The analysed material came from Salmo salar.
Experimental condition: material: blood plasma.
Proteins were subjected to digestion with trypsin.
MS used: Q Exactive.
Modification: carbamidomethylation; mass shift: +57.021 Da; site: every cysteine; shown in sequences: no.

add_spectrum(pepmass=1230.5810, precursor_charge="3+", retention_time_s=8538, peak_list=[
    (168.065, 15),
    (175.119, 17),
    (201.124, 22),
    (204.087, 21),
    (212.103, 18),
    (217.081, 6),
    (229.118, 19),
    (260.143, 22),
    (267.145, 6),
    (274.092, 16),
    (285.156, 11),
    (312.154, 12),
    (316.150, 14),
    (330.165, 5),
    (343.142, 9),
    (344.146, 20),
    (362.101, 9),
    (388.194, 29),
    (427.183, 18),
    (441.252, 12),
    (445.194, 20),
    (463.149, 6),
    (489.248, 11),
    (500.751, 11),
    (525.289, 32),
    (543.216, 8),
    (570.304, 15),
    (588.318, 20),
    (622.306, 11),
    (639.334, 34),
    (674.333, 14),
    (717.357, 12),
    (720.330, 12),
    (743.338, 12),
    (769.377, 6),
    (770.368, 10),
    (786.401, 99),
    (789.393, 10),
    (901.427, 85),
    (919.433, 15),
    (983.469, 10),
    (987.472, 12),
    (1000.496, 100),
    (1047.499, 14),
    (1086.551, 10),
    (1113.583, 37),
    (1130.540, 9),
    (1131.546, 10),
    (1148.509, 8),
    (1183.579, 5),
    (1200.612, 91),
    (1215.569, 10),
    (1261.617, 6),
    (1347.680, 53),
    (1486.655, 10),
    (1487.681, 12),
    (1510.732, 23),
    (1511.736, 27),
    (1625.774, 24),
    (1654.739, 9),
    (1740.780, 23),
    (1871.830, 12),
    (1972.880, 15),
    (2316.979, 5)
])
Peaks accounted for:
175.12  y1
201.12  internal TV
229.12  internal VE
260.14  b2
312.15  internal TVE-H2O
330.17  internal TVE
344.15  internal LDD
362.10  internal MDD
445.19  internal DDLT
463.15  internal TMDD
489.25  b4
500.75  y8++
525.29  y4
570.30  b5-H2O
588.32  b5
622.31  y5-NH3
639.33  y5
674.33  y11++
717.36  b6
769.38  y6-NH3
786.40  y6
901.43  y7
919.43  b8
983.47  y8-NH3
1000.50  y8
1047.50  b9
1113.58  y9
1130.54  b10-H2O
1131.55  b10-H2O M+1
1183.58  y10-NH3
1200.61  y10
1261.62  b11
1347.68  y11
1510.73  y12
1511.74  y12 M+1
1625.77  y13
1740.78  y14
1871.83  y15
1972.88  y16
Peptide call: MKQTVEAMQTILDDLTMDDYFSIVDFNHNVR, probability 0.99
Modifications: none | Formula: C160H249N41O53S3 | Calculated monoisotopic mass: 3688.7212 Da | Mass error: +0.0 ppm | Share of listed intensity explained: 76% | Bond coverage: 21 of 30 | Measured neutral mass: 3688.721 Da | Residues whose order the peaks leave open: M1-K2, Q3-T4, A7-M8, T10-I11, L12-L15, H28-V30